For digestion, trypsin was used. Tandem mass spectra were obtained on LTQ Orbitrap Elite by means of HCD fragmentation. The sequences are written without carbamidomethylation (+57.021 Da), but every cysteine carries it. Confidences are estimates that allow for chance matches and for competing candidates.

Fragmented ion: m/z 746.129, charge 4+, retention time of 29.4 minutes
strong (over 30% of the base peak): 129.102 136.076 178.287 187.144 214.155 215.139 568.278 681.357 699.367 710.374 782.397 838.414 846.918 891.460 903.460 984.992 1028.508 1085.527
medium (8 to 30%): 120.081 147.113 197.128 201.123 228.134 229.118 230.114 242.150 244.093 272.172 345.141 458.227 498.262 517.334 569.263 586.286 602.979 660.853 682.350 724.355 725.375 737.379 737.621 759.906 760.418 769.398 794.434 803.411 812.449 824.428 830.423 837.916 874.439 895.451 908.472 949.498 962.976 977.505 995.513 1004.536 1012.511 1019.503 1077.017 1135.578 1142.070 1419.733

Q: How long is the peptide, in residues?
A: 25 residues.

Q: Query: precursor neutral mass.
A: A neutral mass of 2980.487 Da follows from (m/z − 1.00728) × 4.

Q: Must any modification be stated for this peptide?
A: No modification to report.

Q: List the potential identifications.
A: QLTQDLLNSYIENEGKMIMQDKLEK
Estimated probability: 99%

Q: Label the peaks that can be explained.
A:
y1	147.113
y4	517.334
y6	760.418
y7	891.460
y8	1004.536
y9	1135.578
y11^2	660.853
y12^2	725.375
y13^2	782.397
y14^2	846.918
y15^2	903.460
y16^2	984.992
y17^2	1028.508
y18^2	1085.527
y19^2	1142.070
b2	242.150
b5	586.286
b6	699.367
b7	812.449
y1-H2O	129.102
y7-NH3	874.439
y14-H2O^2	837.916
y17-H2O^2	1019.503
y18-NH3^2	1077.017
b5-H2O	568.278
b6-H2O	681.357
b7-H2O	794.434
b9-H2O	995.513
a2	214.155
int LT-CO	187.144
int LT-H2O	197.128
int DL-CO	201.123
int LT	215.139
int LN	228.134
int DL	229.118
int TQ	230.114
int QD	244.093
int TQD	345.141
int LTQD	458.227
imm Y	136.076
y14-H2O^2 M+1	838.414

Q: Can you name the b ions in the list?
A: b2, b5, b6 and b7.

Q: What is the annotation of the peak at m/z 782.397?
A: The identity of the m/z 782.397 peak is y13^2: the last 13 residues (NEGKMIMQDKLEK), charge 2+.

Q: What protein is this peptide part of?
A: Heat shock 70 kDa protein 4L (Hspa4l, P48722), residues 591 to 615.

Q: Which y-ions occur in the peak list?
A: y1, y4, y6, y7, y8, y9, y11, y12, y13, y14, y15, y16, y17, y18 and y19.